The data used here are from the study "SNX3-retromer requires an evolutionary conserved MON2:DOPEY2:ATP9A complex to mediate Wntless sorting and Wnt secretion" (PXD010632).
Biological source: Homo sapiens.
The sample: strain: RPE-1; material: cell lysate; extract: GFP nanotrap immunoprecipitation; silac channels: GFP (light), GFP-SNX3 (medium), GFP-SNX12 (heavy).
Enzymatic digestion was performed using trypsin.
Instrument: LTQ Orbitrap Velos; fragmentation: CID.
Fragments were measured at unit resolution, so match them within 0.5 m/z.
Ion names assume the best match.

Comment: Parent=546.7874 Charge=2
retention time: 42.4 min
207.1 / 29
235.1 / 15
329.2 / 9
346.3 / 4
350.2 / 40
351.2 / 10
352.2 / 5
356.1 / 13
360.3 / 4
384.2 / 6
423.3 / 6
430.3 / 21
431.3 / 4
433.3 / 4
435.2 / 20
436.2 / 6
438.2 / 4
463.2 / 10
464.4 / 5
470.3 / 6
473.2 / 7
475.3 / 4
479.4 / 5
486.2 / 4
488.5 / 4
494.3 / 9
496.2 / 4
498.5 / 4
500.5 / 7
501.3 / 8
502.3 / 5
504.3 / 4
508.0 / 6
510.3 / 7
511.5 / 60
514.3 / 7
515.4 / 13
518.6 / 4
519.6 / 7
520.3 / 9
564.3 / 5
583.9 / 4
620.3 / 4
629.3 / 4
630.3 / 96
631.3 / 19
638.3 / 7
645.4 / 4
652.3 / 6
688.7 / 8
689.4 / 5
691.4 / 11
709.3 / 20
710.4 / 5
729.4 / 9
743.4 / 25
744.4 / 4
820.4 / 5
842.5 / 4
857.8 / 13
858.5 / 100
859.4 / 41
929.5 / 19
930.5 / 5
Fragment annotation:
| m/z | ion |
|---|---|
| 858.5 | y8 |
| 630.3 | y6 |
| 859.4 | y8+i |
| 350.2 | b3 |
| 207.1 | a2 |
| 743.4 | y7 |
| 430.3 | y4 |
| 435.2 | a4 |
| 929.5 | y9 |
| 631.3 | y6+i |
| 235.1 | b2 |
| 351.2 | b3+i |
| 463.2 | b4 |
| 329.2 | y3 |
| 564.3 | b5 |
| 930.5 | y9+i |
| 744.4 | y7+i |
| 645.4 | b6-H2O |
| 431.3 | y4+i |
Best hit: YADITVTSSK(+8.01)
Conf.: 0.99
Elemental formula: C41[13C]6H77N9[15N]2O18
Precursor mass error: +1.1 ppm
Matched intensity: 58%
Bonds covered: 7 of 9
Source protein: Microtubule-actin cross-linking factor 1, isoforms 6/7 (MACF1, O94854)
Neutral mass: 1091.560 Da
Order taken from the database: S8-K10